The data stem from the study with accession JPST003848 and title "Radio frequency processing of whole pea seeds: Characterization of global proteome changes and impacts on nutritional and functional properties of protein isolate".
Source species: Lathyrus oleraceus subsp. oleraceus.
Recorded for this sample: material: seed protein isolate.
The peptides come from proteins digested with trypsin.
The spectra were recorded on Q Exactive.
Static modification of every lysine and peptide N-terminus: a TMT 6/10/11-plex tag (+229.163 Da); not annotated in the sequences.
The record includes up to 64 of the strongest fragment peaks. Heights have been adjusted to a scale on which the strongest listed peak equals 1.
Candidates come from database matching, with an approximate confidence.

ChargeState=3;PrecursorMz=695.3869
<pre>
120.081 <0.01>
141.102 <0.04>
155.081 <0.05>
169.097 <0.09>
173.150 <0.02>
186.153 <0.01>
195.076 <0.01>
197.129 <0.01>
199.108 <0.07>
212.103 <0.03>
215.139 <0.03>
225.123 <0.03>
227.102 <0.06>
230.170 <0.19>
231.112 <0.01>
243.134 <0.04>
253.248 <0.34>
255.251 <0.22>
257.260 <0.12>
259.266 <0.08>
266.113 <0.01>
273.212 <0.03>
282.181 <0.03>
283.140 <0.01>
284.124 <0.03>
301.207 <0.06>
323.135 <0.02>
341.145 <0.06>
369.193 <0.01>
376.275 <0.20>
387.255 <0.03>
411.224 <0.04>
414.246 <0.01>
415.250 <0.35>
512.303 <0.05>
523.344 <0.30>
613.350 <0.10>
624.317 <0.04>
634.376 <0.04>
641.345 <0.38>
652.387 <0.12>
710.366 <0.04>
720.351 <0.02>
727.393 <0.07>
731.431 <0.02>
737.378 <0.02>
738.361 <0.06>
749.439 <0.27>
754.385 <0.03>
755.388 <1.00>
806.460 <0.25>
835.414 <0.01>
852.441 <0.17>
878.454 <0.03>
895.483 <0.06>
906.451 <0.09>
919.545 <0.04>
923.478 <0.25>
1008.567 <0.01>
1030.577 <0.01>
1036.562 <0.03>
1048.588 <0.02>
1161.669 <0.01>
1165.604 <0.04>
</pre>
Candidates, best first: {"ANPENPAIELGPEFK": 0.99}
Modified residues: only the fixed ones; Monoisotopic mass: 2083.1356 Da; Error: +1.6 ppm; Backbone bonds with an ion: 14 of 14
Peak annotations: 755.388 b5, 641.345 b4, 415.250 b2, 523.344 y2, 749.439 y4, 923.478 b7, 806.460 y5, 376.275 y1, 230.170 whole tag, 852.441 b6, 652.387 y3, 613.350 a4, 906.451 b7-NH3, 169.097 internal PA, 727.393 a5, 199.108 internal PE-CO, 227.102 internal PE, 341.145 internal NPE, 301.207 b1, 895.483 a7, 738.361 b5-NH3, 512.303 b3, 155.081 internal GP, 919.545 y6, 634.376 y3-H2O, 624.317 b4-NH3, 1165.604 b9, 141.102 internal PA-CO, 243.134 internal IE, 411.224 internal PAIE, 387.255 a2, 212.103 internal NP, 1036.562 b8, 273.212 a1, 282.181 internal PAI, 284.124 internal GPE, 215.139 internal IE-CO, 225.123 internal IE-H2O, 1048.588 y7, 323.135 internal NPE-H2O, 737.378 b5-H2O, 731.431 y4-H2O, 283.140 internal NPA, 835.414 b6-NH3, 1161.669 y8, 120.081 imm F, 266.113 internal GPE-H2O, 1008.567 a8, 1030.577 y7-H2O